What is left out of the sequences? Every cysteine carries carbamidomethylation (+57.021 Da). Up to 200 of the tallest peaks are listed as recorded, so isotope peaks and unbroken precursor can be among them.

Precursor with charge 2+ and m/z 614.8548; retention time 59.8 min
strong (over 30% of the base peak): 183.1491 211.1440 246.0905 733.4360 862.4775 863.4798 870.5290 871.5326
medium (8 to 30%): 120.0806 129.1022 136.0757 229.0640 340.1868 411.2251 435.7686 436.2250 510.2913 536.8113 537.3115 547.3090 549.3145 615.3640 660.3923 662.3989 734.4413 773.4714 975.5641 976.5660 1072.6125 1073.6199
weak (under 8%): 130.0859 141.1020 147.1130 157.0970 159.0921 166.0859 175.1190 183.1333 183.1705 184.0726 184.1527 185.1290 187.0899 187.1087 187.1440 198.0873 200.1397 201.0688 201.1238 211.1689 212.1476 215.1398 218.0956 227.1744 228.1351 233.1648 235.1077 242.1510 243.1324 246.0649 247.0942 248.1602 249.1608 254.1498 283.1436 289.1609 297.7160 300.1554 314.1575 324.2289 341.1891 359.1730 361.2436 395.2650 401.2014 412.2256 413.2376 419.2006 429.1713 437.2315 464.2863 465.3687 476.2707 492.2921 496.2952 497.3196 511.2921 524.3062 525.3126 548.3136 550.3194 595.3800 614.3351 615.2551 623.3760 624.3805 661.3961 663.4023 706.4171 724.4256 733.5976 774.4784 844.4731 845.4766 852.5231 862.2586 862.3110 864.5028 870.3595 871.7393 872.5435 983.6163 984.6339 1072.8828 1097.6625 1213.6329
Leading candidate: MNIPLIDATLK
Match confidence: confident
Other candidates: none found
PTMs: none | Elemental formula: C55H97N13O16S | Calculated mass: 1227.6897 Da | Precursor error: +4.4 ppm | Intensity explained: 34% | Specificity: one end was not made by the enzyme
Fragment annotation:
| m/z | ion |
|---|---|
| 129.1022 | y1-H2O |
| 130.0859 | y1-NH3 |
| 147.1130 | y1 |
| 218.0956 | a2 |
| 229.0640 | b2-NH3 |
| 246.0905 | b2 |
| 247.0942 | b2 isotope |
| 300.1554 | internal-IDA |
| 324.2289 | internal-IPL |
| 359.1730 | b3 |
| 361.2436 | y3 |
| 401.2014 | internal-IDAT |
| 413.2376 | internal-LIDA |
| 435.7686 | y8 2+ |
| 510.2913 | internal-PLIDA |
| 511.2921 | internal-PLIDA isotope |
| 547.3090 | y5 |
| 548.3136 | y5 isotope |
| 660.3923 | y6 |
| 661.3961 | y6 isotope |
| 773.4714 | y7 |
| 774.4784 | y7 isotope |
| 852.5231 | y8-H2O |
| 870.5290 | y8 |
| 871.5326 | y8 isotope |
| 872.5435 | y8 2nd isotope |
| 983.6163 | y9 |
| 1097.6625 | y10 |

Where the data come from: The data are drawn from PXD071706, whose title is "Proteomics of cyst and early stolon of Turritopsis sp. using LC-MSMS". Cysts and early stolons lysed, reduced/alkylated, proteolytically digested and cleaned up; label-free LC-MS/MS on an Orbitrap instrument; data processed in Proteome Discoverer. The sample: organism: Turritopsis sp; material: early stolon; treatment: mechanical injury. The protease here was trypsin. Spectra from LTQ Orbitrap, fragmentation method HCD.